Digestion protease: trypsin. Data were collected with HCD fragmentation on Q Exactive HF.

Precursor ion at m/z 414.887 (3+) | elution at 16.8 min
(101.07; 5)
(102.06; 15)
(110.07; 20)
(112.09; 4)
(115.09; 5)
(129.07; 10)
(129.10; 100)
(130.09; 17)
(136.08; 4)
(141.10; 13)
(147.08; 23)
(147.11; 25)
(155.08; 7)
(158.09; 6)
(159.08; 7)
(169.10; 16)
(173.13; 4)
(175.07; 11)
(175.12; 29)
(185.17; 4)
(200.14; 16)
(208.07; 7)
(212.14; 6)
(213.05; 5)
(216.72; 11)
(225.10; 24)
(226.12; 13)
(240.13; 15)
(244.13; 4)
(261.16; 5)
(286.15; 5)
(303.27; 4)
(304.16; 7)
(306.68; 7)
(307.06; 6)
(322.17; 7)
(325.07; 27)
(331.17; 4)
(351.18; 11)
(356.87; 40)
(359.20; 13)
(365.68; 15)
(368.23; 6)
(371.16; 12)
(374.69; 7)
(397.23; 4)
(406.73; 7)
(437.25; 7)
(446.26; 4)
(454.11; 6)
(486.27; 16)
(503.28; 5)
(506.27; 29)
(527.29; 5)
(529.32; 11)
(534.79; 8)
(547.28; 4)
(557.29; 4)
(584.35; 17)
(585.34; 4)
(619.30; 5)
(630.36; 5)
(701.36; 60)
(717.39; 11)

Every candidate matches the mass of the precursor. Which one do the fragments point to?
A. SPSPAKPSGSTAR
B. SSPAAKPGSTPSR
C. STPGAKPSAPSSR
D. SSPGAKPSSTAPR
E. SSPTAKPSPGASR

Select B (SSPAAKPGSTPSR).

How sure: 0.99
Matched peaks: {"R-NH3 immonium": 112.09, "a2": 147.08, "y1-NH3": 158.09, "b2": 175.07, "y1": 175.12, "PAA internal": 240.13, "a3": 244.13, "y7(2+)": 351.18, "y11(3+)": 356.87, "y3": 359.20, "PAAK internal": 368.23, "y10(2+)": 486.27, "y11(2+)": 534.79, "y5": 547.28, "y7": 701.36}